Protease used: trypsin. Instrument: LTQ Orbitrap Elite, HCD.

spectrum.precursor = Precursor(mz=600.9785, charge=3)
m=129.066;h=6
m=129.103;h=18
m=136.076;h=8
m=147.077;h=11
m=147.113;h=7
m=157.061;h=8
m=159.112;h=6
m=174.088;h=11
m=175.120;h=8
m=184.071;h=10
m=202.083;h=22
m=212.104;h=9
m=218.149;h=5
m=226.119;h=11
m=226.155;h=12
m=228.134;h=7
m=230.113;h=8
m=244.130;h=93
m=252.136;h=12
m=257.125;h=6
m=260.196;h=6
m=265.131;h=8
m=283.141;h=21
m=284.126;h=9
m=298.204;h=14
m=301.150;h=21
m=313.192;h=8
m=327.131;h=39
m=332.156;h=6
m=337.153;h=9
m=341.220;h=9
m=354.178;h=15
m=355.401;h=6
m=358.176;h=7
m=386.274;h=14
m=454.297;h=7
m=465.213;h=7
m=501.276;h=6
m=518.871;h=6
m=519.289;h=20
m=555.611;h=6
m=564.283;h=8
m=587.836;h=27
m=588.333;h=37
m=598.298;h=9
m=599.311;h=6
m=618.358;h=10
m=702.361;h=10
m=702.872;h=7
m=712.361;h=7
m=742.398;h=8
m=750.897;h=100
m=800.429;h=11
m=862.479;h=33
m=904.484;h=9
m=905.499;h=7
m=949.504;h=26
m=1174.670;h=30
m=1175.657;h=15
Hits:
1) NSVPNDPKSPFVTSGVR (0.99)
Calculated monoisotopic mass: 1799.9166 Da
Mass error: -1.6 ppm
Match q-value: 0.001
Order not fixed by the main ion series: N1-S2, N5-D6, P7-K8, P10-F11, T13-V16
Assigned peaks: [(174.09, "a_2"), (175.12, "y_1"), (184.07, "b_2-H2O"), (202.08, "b_2"), (212.10, "PN internal"), (226.12, "SGV-H2O internal"), (226.16, "PK internal"), (244.13, "SGV internal"), (283.14, "b_3-H2O"), (284.13, "b_3-NH3"), (301.15, "b_3"), (327.13, "PND internal"), (501.28, "y_5-H2O"), (519.29, "y_5"), (587.84, "y_11^2"), (588.33, "y_11^2 M+1"), (618.36, "y_6"), (702.36, "y_13^2"), (750.90, "y_14^2"), (800.43, "y_15^2"), (862.48, "y_8"), (949.50, "y_9"), (1174.67, "y_11")]